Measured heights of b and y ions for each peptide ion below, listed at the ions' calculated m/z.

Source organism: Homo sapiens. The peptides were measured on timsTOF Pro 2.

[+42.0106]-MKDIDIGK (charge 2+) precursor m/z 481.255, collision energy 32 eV
[204.134, 100] y(2)
[317.218, 9] y(3)
[432.245, 36] y(4)
[530.264, 91] b(4)
[645.291, 20] b(5)
[758.375, 80] b(6)
[788.451, 73] y(7)
[815.397, 20] b(7)

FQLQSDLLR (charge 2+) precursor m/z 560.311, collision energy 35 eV
[276.134, 16] b(2)
[401.287, 36] y(3)
[516.314, 34] y(4)
[603.346, 20] y(5)
[731.405, 46] y(6)
[844.489, 100] y(7)

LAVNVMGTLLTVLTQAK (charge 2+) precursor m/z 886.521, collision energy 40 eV
[284.197, 100] b(3)
[398.240, 42] b(4)
[447.256, 52] y(4)
[497.308, 26] b(5)
[560.340, 13] y(5)
[628.349, 56] b(6)
[659.409, 35] y(6)
[685.370, 19] b(7)
[760.456, 34] y(7)
[786.418, 45] b(8)
[873.540, 38] y(8)
[899.502, 34] b(9)
[986.624, 15] y(9)
[1144.694, 13] y(11)
[1275.734, 33] y(12)
[1374.802, 43] y(13)

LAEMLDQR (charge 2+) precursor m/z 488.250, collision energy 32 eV
[303.178, 20] y(2)
[418.204, 19] y(3)
[531.289, 31] y(4)
[662.329, 100] y(5)
[791.372, 22] y(6)
[862.409, 24] y(7)

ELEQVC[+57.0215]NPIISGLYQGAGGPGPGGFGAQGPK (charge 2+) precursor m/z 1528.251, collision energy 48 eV
[704.373, 52] y(7)
[873.377, 100] b(7)
[915.468, 47] y(10)
[1183.585, 73] y(14)
[1196.598, 25] b(10)
[1254.623, 14] y(15)
[1439.703, 42] y(17)

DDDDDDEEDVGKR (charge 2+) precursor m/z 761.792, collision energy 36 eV
[346.088, 62] b(3)
[360.235, 68] y(3)
[459.304, 25] y(4)
[574.331, 100] y(5)
[703.373, 64] y(6)
[820.212, 30] b(7)
[832.416, 58] y(7)
[947.443, 59] y(8)
[1062.470, 24] y(9)
[1064.281, 69] b(9)
[1177.497, 10] y(10)

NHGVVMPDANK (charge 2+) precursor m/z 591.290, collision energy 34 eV
[309.131, 19] b(3)
[332.193, 43] y(3)
[408.199, 100] b(4)
[507.267, 43] b(5)
[544.273, 43] y(5)
[638.308, 44] b(6)
[774.381, 33] y(7)
[850.388, 13] b(8)
[873.450, 40] y(8)
[930.471, 25] y(9)

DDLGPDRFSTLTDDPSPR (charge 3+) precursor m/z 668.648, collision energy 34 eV
[450.725, 26] y(8)^2
[456.257, 100] y(4)
[571.283, 52] y(5)
[659.817, 43] b(12)^2
[686.310, 27] y(6)
[717.331, 10] b(13)^2
[753.863, 36] y(13)^2
[769.348, 23] b(7)
[787.358, 28] y(7)
[802.389, 26] y(14)^2
[830.900, 32] y(15)^2
[887.442, 37] y(16)^2
[900.442, 18] y(8)
[944.955, 32] y(17)^2
[1001.490, 20] y(9)
[1003.448, 24] b(9)
[1088.522, 23] y(10)
[1104.496, 43] b(10)
[1217.580, 5] b(11)
[1318.627, 11] b(12)
[1548.681, 11] b(14)

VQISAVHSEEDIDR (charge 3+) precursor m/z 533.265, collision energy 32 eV
[228.134, 18] b(2)
[403.230, 81] y(3)
[499.287, 65] b(5)
[500.720, 30] y(8)^2
[518.257, 27] y(4)
[550.254, 38] y(9)^2
[629.289, 51] y(11)^2
[647.299, 33] y(5)
[685.831, 90] y(12)^2
[749.860, 79] y(13)^2
[776.342, 43] y(6)
[863.374, 34] y(7)
[1000.433, 100] y(8)
[1099.501, 68] y(9)
[1257.571, 7] y(11)

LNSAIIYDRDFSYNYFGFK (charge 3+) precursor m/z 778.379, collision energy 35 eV
[228.134, 46] b(2)
[294.181, 30] y(2)
[315.166, 43] b(3)
[351.203, 87] y(3)
[386.203, 43] b(4)
[498.271, 56] y(4)
[499.287, 25] b(5)
[581.299, 27] b(10)^2
[661.334, 37] y(5)
[698.349, 27] b(12)^2
[722.338, 63] y(11)^2
[775.377, 37] y(6)
[779.852, 44] y(12)^2
[779.880, 35] b(13)^2
[861.383, 72] y(13)^2
[917.925, 65] y(14)^2
[918.434, 61] b(15)^2
[938.441, 36] y(7)
[974.467, 100] y(15)^2
[1009.986, 22] y(16)^2
[1053.502, 64] y(17)^2
[1110.523, 45] y(18)^2

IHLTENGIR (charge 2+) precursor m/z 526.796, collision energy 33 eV
[251.150, 48] b(2)
[345.224, 21] y(3)
[364.234, 31] b(3)
[459.267, 15] y(4)
[588.310, 36] y(5)
[594.325, 12] b(5)
[689.358, 53] y(6)
[765.389, 14] b(7)
[802.442, 100] y(7)
[939.501, 16] y(8)

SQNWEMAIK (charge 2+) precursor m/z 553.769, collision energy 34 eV
[260.197, 43] y(2)
[331.234, 50] y(3)
[462.274, 43] y(4)
[516.220, 25] b(4)
[591.317, 89] y(5)
[645.263, 37] b(5)
[777.396, 79] y(6)
[891.439, 100] y(7)

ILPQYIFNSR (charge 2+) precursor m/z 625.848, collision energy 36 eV
[262.151, 45] y(2)
[376.194, 55] y(3)
[523.262, 23] y(4)
[636.346, 62] y(5)
[799.410, 100] y(6)
[927.468, 55] y(7)
[1024.521, 45] y(8)